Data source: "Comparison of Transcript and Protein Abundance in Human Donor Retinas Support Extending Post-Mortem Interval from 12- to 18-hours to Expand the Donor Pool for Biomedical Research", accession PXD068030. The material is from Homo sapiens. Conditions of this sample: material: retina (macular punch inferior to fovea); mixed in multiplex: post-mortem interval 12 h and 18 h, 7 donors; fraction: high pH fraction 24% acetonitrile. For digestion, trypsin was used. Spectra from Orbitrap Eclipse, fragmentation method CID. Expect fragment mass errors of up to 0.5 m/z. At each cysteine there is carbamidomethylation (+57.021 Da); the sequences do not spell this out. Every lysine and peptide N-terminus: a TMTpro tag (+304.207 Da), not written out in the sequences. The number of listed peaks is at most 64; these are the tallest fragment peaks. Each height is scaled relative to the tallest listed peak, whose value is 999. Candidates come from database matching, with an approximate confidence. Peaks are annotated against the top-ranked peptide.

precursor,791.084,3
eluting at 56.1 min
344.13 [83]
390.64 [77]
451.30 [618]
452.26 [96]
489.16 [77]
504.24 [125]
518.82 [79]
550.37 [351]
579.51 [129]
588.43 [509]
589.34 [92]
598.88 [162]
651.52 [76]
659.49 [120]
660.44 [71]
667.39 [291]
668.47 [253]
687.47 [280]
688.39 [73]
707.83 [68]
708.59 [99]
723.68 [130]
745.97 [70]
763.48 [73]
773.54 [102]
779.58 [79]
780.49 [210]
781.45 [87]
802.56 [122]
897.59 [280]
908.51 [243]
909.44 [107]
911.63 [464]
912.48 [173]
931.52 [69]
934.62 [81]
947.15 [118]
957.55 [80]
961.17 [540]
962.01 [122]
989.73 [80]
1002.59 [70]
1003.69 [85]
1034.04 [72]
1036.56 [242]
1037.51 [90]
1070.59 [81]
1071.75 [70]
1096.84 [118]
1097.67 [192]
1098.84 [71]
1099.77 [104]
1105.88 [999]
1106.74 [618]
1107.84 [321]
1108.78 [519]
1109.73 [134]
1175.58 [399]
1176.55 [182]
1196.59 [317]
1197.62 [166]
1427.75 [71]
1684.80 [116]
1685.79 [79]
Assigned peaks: 451.30: y_1 | 961.17: b_13++ | 588.43: y_7++ | 911.63: b_12++ | 1175.58: y_7 | 550.37: y_2 | 1196.59: b_7 | 667.39: b_3 | 687.47: y_3 | 908.51: b_5 | 1036.56: b_6 | 780.49: b_4 | 1176.55: y_7 isotope | 1197.62: b_7 isotope | 598.88: b_7++ | 579.51: y_7-H2O++ | 504.24: b_2 | 802.56: y_4 | 659.49: y_8-H2O++ | 1684.80: b_11 | 909.44: b_5 isotope | 452.26: y_1 isotope | 1037.51: b_6 isotope | 781.45: b_4 isotope | 344.13: y_3++ | 934.62: y_12++ | 989.73: y_13-H2O++ | 518.82: b_6++ | 1685.79: b_11 isotope | 390.64: b_4++ | 688.39: y_3 isotope | 763.48: b_4-NH3 | 931.52: y_5
Suggested sequence: AQYLQQCPFEDHVK (0.99)
Calculated monoisotopic mass: 2370.2287 Da | Backbone bonds with an ion: 11 of 13 | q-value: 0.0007 | Order not fixed by the main ion series: A1-Q2, P8-F9